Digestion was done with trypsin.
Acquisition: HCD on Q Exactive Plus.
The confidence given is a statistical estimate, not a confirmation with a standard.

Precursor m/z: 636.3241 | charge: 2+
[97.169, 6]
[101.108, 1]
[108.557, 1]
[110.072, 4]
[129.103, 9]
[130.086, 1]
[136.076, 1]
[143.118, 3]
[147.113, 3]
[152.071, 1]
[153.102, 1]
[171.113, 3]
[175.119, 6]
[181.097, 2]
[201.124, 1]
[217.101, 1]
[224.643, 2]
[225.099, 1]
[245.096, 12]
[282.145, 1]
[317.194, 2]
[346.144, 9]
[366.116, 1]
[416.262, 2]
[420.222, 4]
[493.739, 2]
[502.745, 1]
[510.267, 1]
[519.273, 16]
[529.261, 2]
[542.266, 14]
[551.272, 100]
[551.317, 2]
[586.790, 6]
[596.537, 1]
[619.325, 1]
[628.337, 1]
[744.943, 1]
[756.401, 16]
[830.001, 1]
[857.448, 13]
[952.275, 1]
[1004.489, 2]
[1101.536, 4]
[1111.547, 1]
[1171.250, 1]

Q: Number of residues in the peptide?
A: 12 residues long.

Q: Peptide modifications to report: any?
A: Yes, the peptide bears oxidation on M4.

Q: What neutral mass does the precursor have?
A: In daltons, 1270.634, from (m/z − 1.00728) × 2.

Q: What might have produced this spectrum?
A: VAPM(ox)TPNEVAAR (prob. 99%)

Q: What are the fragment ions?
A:
* 143.118 = a(2)
* 153.102 = b(2)-H2O
* 171.113 = b(2)
* 175.119 = y(1)
* 217.101 = internal-PM(ox)-CO
* 245.096 = internal-PM(ox)
* 317.194 = y(3)
* 346.144 = internal-PM(ox)T
* 416.262 = y(4)
* 420.222 = y(8)-H2O++
* 493.739 = y(9)-H2O++
* 502.745 = y(9)++
* 519.273 = y(10)-CH4SO++
* 542.266 = y(10)-H2O++
* 551.272 = y(10)++
* 586.790 = y(11)++
* 756.401 = y(7)
* 857.448 = y(8)
* 1004.489 = y(9)
* 1101.536 = y(10)

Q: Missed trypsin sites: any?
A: Zero.